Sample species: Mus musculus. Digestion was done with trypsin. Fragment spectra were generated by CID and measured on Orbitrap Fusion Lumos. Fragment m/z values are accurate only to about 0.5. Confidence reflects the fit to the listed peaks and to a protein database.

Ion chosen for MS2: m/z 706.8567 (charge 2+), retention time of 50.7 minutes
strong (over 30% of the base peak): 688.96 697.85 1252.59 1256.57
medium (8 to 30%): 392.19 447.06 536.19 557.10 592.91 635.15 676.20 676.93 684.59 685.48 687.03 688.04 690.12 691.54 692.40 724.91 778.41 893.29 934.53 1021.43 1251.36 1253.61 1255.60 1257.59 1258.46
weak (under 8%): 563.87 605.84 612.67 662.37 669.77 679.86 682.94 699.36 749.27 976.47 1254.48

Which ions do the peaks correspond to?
{"y10": 778.41, "y12 +GV": 934.53, "y13 +S": 1021.43, "b1 +[TMTpro]-S": 392.19, "b3 +SG": 536.19, "b4 +V": 635.15, "b6 +GG": 749.27, "b8 +SG": 893.29, "precursor-18^2+": 697.85}

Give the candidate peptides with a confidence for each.
1) [TMTpro]-SSGVGGSGGGSSGR - 99%